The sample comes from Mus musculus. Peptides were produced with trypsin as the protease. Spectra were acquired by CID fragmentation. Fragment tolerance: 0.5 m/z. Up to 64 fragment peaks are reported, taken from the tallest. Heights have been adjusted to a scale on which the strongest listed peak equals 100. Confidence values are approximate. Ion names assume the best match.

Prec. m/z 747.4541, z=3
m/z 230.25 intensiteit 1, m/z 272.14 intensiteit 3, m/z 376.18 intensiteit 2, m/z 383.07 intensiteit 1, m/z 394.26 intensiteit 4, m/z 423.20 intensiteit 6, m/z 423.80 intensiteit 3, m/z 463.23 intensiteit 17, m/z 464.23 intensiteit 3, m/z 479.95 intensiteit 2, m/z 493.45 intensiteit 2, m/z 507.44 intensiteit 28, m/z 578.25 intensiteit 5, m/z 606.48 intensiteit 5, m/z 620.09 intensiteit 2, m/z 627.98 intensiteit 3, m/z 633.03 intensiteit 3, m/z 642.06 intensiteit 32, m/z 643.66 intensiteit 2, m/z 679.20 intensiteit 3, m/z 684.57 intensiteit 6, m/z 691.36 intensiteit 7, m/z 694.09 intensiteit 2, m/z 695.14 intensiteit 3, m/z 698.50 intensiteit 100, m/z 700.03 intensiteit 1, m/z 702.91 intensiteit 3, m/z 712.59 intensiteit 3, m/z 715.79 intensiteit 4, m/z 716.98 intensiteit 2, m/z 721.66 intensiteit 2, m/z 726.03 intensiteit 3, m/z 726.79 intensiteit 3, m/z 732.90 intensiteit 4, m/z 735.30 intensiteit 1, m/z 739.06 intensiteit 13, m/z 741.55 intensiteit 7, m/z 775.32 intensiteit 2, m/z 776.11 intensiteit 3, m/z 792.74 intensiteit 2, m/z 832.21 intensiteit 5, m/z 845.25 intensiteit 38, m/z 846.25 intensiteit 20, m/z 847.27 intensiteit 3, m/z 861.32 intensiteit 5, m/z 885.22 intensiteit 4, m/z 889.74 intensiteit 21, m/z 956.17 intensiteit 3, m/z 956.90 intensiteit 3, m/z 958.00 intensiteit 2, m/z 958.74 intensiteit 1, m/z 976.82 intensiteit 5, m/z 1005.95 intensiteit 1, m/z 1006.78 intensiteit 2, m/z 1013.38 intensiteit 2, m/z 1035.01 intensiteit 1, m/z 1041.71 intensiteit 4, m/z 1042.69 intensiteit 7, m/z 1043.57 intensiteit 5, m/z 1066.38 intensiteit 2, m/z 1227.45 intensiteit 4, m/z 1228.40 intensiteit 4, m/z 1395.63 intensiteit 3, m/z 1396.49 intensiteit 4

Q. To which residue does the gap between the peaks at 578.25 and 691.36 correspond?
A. The difference is 113.11, which corresponds to leucine or isoleucine (L/I), residue mass 113.08.

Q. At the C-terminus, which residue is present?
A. That is lysine (K).

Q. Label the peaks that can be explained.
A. {"y1 +K[TMT6plex]": 376.18, "y2 +S": 463.23, "y3 +D": 578.25, "y4 +L": 691.36, "y6 +PG": 845.25, "y6^2+": 423.20, "y7^2+ +L": 479.95, "b3^2+ +[TMT6plex]-VTK[TMT6plex]": 394.26, "b5^2+ +PE": 507.44, "b7^2+ +PT": 606.48, "b8^2+ +A": 642.06, "b9^2+ +L": 698.50, "b11^2+ +PG": 775.32, "b13^2+ +LD": 889.74, "y2 iso1": 464.23, "y6 iso1": 846.25}

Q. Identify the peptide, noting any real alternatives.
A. [TMT6plex]-VTK[TMT6plex]PEPTALPGLDSK[TMT6plex]
Assignment confidence: confident

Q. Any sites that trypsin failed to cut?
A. None.

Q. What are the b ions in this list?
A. b3, b5, b7, b8, b9, b11 and b13.